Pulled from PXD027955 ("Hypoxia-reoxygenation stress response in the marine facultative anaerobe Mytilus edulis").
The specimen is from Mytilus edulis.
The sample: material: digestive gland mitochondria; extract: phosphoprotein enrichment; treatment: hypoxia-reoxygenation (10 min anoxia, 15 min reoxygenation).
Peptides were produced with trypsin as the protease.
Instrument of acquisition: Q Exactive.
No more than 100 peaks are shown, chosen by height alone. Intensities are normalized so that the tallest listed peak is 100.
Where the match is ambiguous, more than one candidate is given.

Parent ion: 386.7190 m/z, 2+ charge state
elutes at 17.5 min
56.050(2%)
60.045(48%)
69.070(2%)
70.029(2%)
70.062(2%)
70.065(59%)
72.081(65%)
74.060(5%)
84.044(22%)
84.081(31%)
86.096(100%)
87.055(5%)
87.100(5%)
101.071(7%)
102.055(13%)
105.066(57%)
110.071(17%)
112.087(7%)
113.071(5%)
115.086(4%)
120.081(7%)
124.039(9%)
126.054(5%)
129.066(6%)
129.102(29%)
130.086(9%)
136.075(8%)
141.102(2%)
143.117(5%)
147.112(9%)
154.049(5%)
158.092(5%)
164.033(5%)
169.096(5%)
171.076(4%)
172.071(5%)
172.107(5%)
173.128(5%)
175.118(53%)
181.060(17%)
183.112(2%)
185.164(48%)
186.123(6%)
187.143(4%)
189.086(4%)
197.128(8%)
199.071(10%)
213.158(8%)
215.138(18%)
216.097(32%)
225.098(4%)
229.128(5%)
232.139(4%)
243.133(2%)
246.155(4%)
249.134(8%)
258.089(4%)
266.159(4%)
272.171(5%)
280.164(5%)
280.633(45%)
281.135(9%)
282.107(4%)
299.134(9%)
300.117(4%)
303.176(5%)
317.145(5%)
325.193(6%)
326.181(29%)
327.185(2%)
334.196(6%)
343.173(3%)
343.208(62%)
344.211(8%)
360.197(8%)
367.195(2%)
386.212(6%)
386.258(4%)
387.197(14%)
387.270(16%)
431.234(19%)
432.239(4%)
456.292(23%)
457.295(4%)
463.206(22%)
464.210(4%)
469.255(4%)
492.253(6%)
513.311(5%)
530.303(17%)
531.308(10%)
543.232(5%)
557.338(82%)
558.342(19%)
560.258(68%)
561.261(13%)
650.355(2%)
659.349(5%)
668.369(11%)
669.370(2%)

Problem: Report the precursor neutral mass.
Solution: Computed: 771.423 Da. Method: (m/z − 1.00728) × 2.

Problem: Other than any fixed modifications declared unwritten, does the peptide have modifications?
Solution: Modifications to report: none.

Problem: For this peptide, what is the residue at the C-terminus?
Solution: Arginine, i.e. R.

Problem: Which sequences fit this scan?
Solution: SQTLPAR (confidence 0.99)

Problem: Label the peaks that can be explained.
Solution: 60.045 a1, 70.065 immonium P, 74.060 immonium T, 84.044 immonium Q-NH3, 86.096 immonium L/I, 87.100 immonium L/I isotope, 101.071 immonium Q, 112.087 immonium R-NH3, 141.102 int. PA-CO, 158.092 y1-NH3, 169.096 int. PA, 175.118 y1, 187.143 int. TL-CO, 197.128 int. TL-H2O, 199.071 b2-NH3, 215.138 int. TL, 216.097 b2, 229.128 y2-NH3, 246.155 y2, 299.134 b3-H2O, 300.117 b3-NH3, 317.145 b3, 326.181 y3-NH3, 327.185 y3-NH3 isotope, 334.196 y6-H2O^2, 343.208 y3, 344.211 y3 isotope, 456.292 y4, 457.295 y4 isotope, 557.338 y5, 558.342 y5 isotope, 668.369 y6-NH3, 669.370 y6-NH3 isotope

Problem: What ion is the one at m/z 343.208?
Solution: The peak at m/z 343.208 comes from y3, that is, the last 3 residues (PAR), charge 1+.

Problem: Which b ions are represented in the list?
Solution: b2 and b3.